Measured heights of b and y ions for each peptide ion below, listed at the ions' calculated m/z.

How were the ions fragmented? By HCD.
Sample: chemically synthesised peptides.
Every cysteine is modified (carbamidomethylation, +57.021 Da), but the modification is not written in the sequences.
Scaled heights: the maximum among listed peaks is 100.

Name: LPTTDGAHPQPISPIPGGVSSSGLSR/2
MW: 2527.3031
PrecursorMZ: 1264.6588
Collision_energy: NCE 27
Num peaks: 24
175.119 4 y1+
432.257 4 y4+
528.266 5 b5+
656.325 7 b7+
693.353 6 y7+
793.384 100 b8+
868.952 4 b18++
890.437 5 b9+
937.000 17 y19++
1001.029 95 y21++
1003.517 47 y11+
1005.518 5 b21++
1018.495 36 b10+
1109.067 8 y23++
1159.590 17 y24++
1208.117 13 y25++
1213.654 17 y13+
1228.632 19 b12+
1300.686 22 y14+
1315.664 9 b13+
1510.822 35 y16+
1525.801 26 b15+
1735.934 70 y18+
1872.993 4 y19+

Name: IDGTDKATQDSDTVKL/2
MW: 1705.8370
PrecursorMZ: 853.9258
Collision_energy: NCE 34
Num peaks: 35
132.102 1 y1+
229.118 25 b2+
260.197 100 y2+
286.140 11 b3+
359.265 9 y3+
387.187 5 b4+
460.313 11 y4+
502.214 12 b5+
523.243 4 b10++
566.759 1 b11++
575.340 3 y5+
603.322 2 y11++
624.273 7 b12++
630.309 9 b6+
662.372 8 y6+
674.797 6 b13++
701.346 20 b7+
739.870 8 y14++
777.399 7 y7+
788.378 4 b15++
797.384 13 y15++
802.394 9 b8+
905.457 4 y8+
930.453 6 b9+
1006.505 15 y9+
1045.480 11 b10+
1077.542 16 y10+
1132.512 3 b11+
1205.637 6 y11+
1247.539 9 b12+
1320.664 6 y12+
1348.586 6 b13+
1447.655 5 b14+
1478.733 2 y14+
1593.760 1 y15+

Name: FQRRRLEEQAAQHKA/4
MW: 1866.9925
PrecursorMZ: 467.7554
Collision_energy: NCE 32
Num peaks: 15
218.150 47 y2+
277.656 6 y5++
355.209 16 y3+
372.540 21 b8+++
415.227 31 b9+++
438.906 31 b10+++
462.585 28 b11+++
505.271 41 b12+++
550.957 11 b13+++
554.305 10 y5+
558.307 24 b8++
622.336 25 b9++
657.855 19 b10++
693.373 47 b11++
757.403 100 b12++

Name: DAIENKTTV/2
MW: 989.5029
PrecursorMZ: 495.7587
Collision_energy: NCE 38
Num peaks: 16
118.086 40 y1+
187.071 100 b2+
219.134 31 y2+
300.155 21 b3+
320.182 4 y3+
336.172 16 b6++
402.727 1 y7++
429.198 11 b4+
437.219 27 b8++
448.277 37 y4+
543.241 3 b5+
562.320 35 y5+
671.336 2 b6+
691.362 39 y6+
772.384 9 b7+
804.446 6 y7+

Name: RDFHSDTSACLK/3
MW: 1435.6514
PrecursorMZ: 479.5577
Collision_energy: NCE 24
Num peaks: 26
147.113 24 y1+
260.197 11 y2+
272.135 45 b2+
278.635 98 b4++
322.151 51 b5++
340.176 3 y6++
379.664 100 b6++
419.204 39 b3+
420.228 11 y3+
430.188 21 b7++
441.205 6 y8++
473.704 18 b8++
491.265 17 y4+
509.223 23 b9++
509.735 16 y9++
556.263 48 b4+
578.297 42 y5+
583.269 40 y10++
589.238 39 b10++
643.295 1 b5+
645.780 9 b11++
679.344 69 y6+
758.322 5 b6+
794.371 52 y7+
881.403 75 y8+
1017.438 7 b9+

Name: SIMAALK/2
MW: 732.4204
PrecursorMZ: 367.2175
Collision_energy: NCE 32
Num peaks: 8
147.113 59 y1+
201.123 37 b2+
260.197 59 y2+
331.234 36 y3+
332.164 2 b3+
402.271 43 y4+
533.312 100 y5+
646.396 2 y6+

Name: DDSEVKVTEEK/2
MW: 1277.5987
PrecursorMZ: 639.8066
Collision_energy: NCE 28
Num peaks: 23
147.113 26 y1+
231.061 21 b2+
276.155 51 y2+
318.093 14 b3+
387.187 4 b7++
405.198 6 y3+
416.742 6 y7++
447.136 31 b4+
481.264 6 y8++
506.246 27 y4+
524.780 100 y9++
546.204 18 b5+
582.293 48 y10++
605.314 29 y5+
674.299 3 b6+
733.409 45 y6+
773.368 18 b7+
832.477 33 y7+
874.415 6 b8+
961.520 9 y8+
1003.458 23 b9+
1048.552 9 y9+
1132.500 8 b10+

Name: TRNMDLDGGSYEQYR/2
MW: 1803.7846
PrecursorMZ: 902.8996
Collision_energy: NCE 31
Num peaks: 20
175.119 2 y1+
258.156 1 b2+
338.182 1 y2+
372.199 1 b3+
466.241 2 y3+
503.239 1 b4+
618.266 9 b5+
731.350 1 b6+
758.347 1 y5+
845.379 1 y6+
846.377 12 b7+
903.399 100 b8+
959.422 15 y8+
960.420 4 b9+
1047.452 1 b10+
1074.449 2 y9+
1187.533 6 y10+
1302.560 1 y11+
1339.558 2 b12+
1547.643 1 y13+

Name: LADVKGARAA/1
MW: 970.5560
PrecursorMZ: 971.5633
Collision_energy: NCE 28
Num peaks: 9
300.155 4 b3+
388.230 2 y4+
399.224 3 b4+
445.252 4 y5+
573.347 3 y6+
655.377 11 b7+
672.415 100 y7+
787.442 6 y8+
882.516 4 b9+

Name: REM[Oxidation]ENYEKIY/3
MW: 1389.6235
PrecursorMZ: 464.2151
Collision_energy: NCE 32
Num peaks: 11
182.081 100 y1+
217.097 15 b3++
281.618 6 b4++
286.151 36 b2+
423.260 17 y3+
433.186 59 b3+
552.303 22 y4+
562.229 28 b4+
676.272 38 b5+
715.366 8 y5+
968.378 18 b7+

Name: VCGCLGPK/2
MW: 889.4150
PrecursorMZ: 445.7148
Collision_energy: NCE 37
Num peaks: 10
147.113 13 y1+
244.166 58 y2+
260.106 8 b2+
287.655 1 y5++
301.187 100 y3+
396.181 6 y7++
414.271 37 y4+
574.302 19 y5+
631.323 94 y6+
791.354 80 y7+

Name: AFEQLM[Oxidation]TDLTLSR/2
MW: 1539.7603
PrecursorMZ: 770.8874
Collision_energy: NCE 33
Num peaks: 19
175.119 17 y1+
219.113 86 b2+
262.151 39 y2+
348.155 31 b3+
375.235 29 y3+
476.214 22 b4+
476.283 47 y4+
476.742 6 y8++
533.284 7 y9++
589.367 50 y5+
597.313 4 y10++
704.394 50 y6+
735.369 1 y12++
736.333 3 b6+
805.441 100 y7+
952.477 90 y8+
1065.561 68 y9+
1193.620 23 y10+
1322.662 17 y11+